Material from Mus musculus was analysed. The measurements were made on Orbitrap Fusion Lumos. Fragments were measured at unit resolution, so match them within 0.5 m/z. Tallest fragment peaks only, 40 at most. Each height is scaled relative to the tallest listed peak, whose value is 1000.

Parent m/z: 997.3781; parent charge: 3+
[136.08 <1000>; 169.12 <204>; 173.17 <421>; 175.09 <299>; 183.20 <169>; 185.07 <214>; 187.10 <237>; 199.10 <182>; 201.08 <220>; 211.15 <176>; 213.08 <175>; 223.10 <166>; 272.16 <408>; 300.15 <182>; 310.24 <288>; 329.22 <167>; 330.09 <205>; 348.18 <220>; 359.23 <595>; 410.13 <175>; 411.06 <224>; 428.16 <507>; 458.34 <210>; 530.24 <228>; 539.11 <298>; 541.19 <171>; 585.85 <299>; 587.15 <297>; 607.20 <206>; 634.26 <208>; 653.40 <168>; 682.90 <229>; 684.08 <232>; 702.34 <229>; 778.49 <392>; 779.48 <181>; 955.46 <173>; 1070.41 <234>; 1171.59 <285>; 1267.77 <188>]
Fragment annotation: nothing assigned
Peptide: unknown